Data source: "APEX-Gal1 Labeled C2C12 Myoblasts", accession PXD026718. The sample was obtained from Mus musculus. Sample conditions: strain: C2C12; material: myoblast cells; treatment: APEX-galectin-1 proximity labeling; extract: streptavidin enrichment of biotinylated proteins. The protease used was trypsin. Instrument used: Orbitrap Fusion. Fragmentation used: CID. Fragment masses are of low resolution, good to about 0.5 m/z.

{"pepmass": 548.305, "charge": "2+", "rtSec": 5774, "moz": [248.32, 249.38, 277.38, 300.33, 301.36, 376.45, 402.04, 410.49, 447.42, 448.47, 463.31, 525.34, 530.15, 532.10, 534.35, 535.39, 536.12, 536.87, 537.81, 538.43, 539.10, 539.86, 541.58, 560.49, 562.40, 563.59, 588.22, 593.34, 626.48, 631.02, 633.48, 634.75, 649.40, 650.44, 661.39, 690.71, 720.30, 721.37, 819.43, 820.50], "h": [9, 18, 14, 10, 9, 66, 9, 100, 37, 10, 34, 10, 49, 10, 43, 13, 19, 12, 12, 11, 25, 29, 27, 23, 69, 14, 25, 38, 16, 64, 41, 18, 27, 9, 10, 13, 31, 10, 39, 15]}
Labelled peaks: 376.45 [y1 +K(tmt)]; 447.42 [y2 +A]; 562.40 [y3 +D]; 633.48 [y4 +A]; 819.43 [y5 +W]; 410.49 [y5^2]; 277.38 [b2 +LY]; 463.31 [b3 +W]; 534.35 [b4 +A]; 649.40 [b5 +D]; 720.30 [b6 +A]; 448.47 [y2 M+1]; 535.39 [b4 M+1]; 563.59 [y3 M+1]; 650.44 [b5 M+1]; 721.37 [b6 M+1]; 820.50 [y5 M+1]
Best hit: LYWADAK(tmt)
Match probability: 0.98
Not ruled out: -
Mods: a TMT 6/10/11-plex tag on K7 | Monoisotopic mass: 1094.5963 Da | Matched intensity: 55% | Bonds covered: 5 of 6 | Stretches of unproven order: L1-Y2